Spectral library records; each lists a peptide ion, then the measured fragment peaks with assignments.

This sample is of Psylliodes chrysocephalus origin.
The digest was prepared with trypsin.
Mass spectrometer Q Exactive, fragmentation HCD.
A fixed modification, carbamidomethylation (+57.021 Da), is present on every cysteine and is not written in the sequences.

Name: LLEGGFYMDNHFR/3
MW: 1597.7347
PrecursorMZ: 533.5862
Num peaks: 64
110.072 9 immonium H
120.081 74 immonium F
129.102 30
130.087 8
136.076 39 immonium Y
143.118 10
147.112 16
159.092 8
171.113 9
173.128 8
175.119 37 y1
185.093 17
185.165 8
187.145 11
199.180 100 a2
201.123 8
203.085 10
213.086 9
215.139 21 internal LE-CO
227.175 36 b2
235.107 14
243.134 8 internal LE
244.093 8 internal EGG
260.196 10
262.118 9 internal GGF
263.069 11
263.103 8
322.188 21 y2
329.668 10
345.155 10
363.165 9
369.222 23
373.151 10
392.111 9
411.264 21
435.270 13
464.223 8
470.333 33
485.280 11
491.713 13 y7²⁺
502.263 13
551.257 8
563.329 15
573.293 18 y4
595.395 8
622.266 12 y10²⁺
640.437 10
658.333 10
676.417 16
677.782 10 y11-H2O²⁺
679.391 9
686.788 8 y11²⁺
688.312 18 y5
711.482 18
721.361 14
781.464 9
819.355 28 y6
822.499 7
839.537 15
852.396 13
853.460 20
935.505 8
982.418 22 y7
996.605 8
P(correct): 0.99

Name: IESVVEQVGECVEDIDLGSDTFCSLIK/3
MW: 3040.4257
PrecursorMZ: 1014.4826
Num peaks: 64
229.118 15 internal VE
243.134 13 b2
260.108 6 internal CV
260.197 13 y2
286.140 5 internal VGE
312.155 15 b3-H2O
316.150 5 internal ESV
330.166 12 b3
344.146 12 internal VED
347.101 12 internal GEC
355.161 8
357.176 10 internal VEQ
373.281 5 y3
389.149 9 internal ECV
397.212 7
411.224 19 b4-H2O
415.220 13 internal ESVV
429.236 13 b4
446.171 7 internal VGEC
456.250 5
460.313 16 y4
473.187 8 internal EDID
500.312 5 a5
504.176 13 internal CVED
510.295 9 b5-H2O
525.267 5
528.305 17 b5
575.210 6
620.344 19 y5
621.338 8
624.334 8
639.338 8 b6-H2O
642.339 5
657.350 10 b6
690.239 15
732.285 7
767.407 24 y6
771.405 6
785.414 19 b7
789.306 9
802.337 6
803.326 10
866.462 12 b8-H2O
868.470 22 y7
884.476 27 b8
917.367 5
918.352 13
941.493 5 b9
983.489 20 y8
1017.411 6
1046.401 6
1052.521 6 b10-H2O
1070.521 40
1109.534 9 y10-H2O
1127.540 100 y10
1145.470 6
1230.562 6 b11
1240.624 22 y11
1337.633 6 y12-H2O
1355.651 44 y12
1468.733 6 y13
1573.702 7 b14
1583.766 10 y14
1712.812 7 y15
P(correct): 0.99

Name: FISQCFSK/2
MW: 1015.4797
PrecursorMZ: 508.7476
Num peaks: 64
72.081 9
84.045 3 immonium Q-NH3
84.081 3 immonium K-NH3
86.097 73 immonium L/I
101.071 4 immonium Q
102.055 3
120.081 77 immonium F
127.087 17
129.103 8 y1-H2O
130.086 3 y1-NH3
136.076 12
141.102 10
147.113 8 y1
158.092 3
169.097 17
169.133 8
173.128 3 internal IS-CO
175.119 16
189.071 4
197.128 5
199.180 15
201.124 6 internal IS
215.138 3
216.098 7 internal SQ
227.175 11
229.179 3
231.113 5
233.165 100 a2
234.144 5 y2
237.121 5
243.133 3
261.159 12 b2
262.137 3
267.112 3
290.149 9
329.687 3
330.190 5
358.185 6
375.215 3
376.129 6 internal SQC
381.214 6 y3
393.223 3
432.186 3
463.775 3
472.785 10
499.753 4
541.244 11 y4
575.312 3
652.269 3 y5-NH3
658.372 7
659.375 10
674.345 3
700.399 16
715.362 8
747.434 7
748.440 16
749.432 3
756.334 63 y6
787.413 3
788.408 4
789.416 6
847.506 8
848.499 3
869.413 5 y7
P(correct): 0.99

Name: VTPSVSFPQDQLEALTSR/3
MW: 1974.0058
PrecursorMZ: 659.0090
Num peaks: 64
136.076 28
143.118 12
159.092 17
167.081 10
173.129 42 a2
175.119 22 y1
185.092 10
187.108 21
187.144 100
191.118 13
200.139 27
201.123 34 b2
215.139 46
219.113 14
226.119 27
228.135 33
243.133 9
244.092 11
262.151 18 y2
266.150 23 internal PSV-H2O
284.160 11 internal PSV
299.171 14
316.152 9
329.182 64
334.174 11 internal VSF
341.145 22 internal PQD
349.183 24
353.182 12 internal QLE-H2O
363.199 28 y3
371.191 15 internal QLE
383.168 9
414.272 10
442.270 13
448.252 22
469.203 21 internal PQDQ
476.285 27 y4
490.268 9
495.296 9
500.248 22
513.303 10
518.261 25 internal PSVSF
547.321 50 y5
561.336 32
620.253 11
620.813 12 y11-NH3²⁺
629.327 56 y11²⁺
663.348 9
674.889 9
676.363 94 y6
690.378 50
711.333 9 internal PQDQLE
767.332 30
789.445 49 y7
803.463 85
874.501 98
879.982 10
886.528 17
917.503 14 y8
953.410 23
987.595 29
1032.532 30 y9
1100.485 15
1101.630 55
1257.646 27 y11
P(correct): 0.99